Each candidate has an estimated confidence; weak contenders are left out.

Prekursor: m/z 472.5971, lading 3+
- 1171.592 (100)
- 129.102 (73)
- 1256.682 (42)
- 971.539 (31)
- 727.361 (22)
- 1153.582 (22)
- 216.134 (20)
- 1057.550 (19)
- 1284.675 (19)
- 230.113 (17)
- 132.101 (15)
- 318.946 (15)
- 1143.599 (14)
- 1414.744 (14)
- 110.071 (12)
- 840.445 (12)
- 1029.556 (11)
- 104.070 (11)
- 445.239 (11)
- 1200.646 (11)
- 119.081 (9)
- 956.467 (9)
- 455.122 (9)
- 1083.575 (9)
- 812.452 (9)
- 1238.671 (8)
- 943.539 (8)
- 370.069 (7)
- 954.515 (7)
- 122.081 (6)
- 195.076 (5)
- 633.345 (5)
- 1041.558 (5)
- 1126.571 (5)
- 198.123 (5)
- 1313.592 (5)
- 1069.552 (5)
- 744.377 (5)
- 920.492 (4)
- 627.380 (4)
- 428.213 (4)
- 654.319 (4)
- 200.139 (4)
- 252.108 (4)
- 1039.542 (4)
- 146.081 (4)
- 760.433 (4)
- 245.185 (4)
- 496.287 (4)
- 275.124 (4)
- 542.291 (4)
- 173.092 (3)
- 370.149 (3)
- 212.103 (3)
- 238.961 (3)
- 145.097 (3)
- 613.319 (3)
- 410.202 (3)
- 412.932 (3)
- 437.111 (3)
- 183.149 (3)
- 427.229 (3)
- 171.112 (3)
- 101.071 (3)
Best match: SKTQPLQHHNLL
ID confidence: 0.98
Precursor mass error: +1.0 ppm | Bond coverage: 8 of 11
Assignments:
132.10	y1
245.19	y2
496.29	y4
633.35	y5
971.54	y8
1200.65	y10
216.13	b2
445.24	b4
542.29	b5
920.49	b8
1057.55	b9
1171.59	b10
1284.68	b11
744.38	y6-NH3
954.52	y8-NH3
198.12	b2-H2O
427.23	b4-H2O
428.21	b4-NH3
1039.54	b9-H2O
1153.58	b10-H2O
1029.56	a9
1143.60	a10
1256.68	a11
212.10	internal-TQ-H2O
230.11	internal-TQ
252.11	internal-HN
275.12	internal-HH
613.32	internal-PLQHH
727.36	internal-PLQHHN
101.07	Q immonium
110.07	H immonium

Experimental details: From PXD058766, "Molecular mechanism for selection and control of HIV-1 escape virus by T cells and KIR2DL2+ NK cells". Organisms in this study: Homo sapiens and Human immunodeficiency virus 1. Enzyme field: none; sample not digested. Recorded on Q Exactive HF.